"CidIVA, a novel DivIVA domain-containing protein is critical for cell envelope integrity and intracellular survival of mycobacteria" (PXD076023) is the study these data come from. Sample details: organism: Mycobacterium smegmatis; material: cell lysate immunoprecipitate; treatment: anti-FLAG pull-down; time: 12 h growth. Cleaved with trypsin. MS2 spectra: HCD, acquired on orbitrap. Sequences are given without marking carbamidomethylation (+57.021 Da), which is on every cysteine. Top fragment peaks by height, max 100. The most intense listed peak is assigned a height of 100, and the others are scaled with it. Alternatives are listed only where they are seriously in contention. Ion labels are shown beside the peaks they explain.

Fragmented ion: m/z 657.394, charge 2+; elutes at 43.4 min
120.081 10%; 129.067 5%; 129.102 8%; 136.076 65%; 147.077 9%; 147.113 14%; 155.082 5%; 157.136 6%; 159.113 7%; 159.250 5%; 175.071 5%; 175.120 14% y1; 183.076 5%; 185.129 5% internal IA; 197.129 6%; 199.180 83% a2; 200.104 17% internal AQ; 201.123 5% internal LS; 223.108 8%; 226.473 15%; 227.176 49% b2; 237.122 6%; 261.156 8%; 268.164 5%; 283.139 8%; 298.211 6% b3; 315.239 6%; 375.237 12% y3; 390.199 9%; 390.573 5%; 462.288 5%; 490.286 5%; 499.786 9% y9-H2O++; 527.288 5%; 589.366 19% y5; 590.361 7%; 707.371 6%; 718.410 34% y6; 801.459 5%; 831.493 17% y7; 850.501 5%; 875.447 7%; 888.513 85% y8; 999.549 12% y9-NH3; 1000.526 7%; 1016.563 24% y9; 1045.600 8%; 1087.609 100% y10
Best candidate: LIAQGLETLSLR [0.99]
Modifications: none
Elemental formula: C58H104N16O18
Theoretical neutral mass: 1312.7715 Da
Share of listed intensity explained: 64%
Cleavages seen: 8 of 11
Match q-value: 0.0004
Measured neutral mass: 1312.773 Da
Specificity: one end was not made by the enzyme
Residues the ladder does not order: T8-L9, S10-L11